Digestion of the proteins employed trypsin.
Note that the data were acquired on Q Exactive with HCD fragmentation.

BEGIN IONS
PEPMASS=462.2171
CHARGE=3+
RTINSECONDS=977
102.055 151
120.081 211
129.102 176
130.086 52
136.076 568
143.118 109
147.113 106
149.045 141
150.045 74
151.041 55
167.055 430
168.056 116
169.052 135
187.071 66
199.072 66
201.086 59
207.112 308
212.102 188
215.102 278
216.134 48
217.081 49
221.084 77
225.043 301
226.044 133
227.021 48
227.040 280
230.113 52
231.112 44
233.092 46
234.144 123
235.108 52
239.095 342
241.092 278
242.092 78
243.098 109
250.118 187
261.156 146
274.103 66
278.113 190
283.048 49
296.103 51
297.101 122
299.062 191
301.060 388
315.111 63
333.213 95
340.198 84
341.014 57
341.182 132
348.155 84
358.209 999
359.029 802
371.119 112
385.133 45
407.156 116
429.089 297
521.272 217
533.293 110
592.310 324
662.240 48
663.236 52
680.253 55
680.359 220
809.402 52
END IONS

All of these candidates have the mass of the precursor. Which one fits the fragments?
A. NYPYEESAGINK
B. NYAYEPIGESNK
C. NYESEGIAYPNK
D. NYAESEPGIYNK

The answer is NYESEGIAYPNK, option C. Ion matches (b and y): 4 for A, 3 for B, 8 for C and 3 for D.

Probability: 0.99
Marked peaks: 147.113 -> y1; 261.156 -> y2; 358.209 -> y3; 521.272 -> y4; 592.310 -> y5; 278.113 -> b2; 407.156 -> b3; 680.253 -> b6; 129.102 -> y1-H2O; 130.086 -> y1-NH3; 340.198 -> y3-H2O; 341.182 -> y3-NH3; 662.240 -> b6-H2O; 250.118 -> a2; 274.103 -> internal SEG; 102.055 -> immonium E; 136.076 -> immonium Y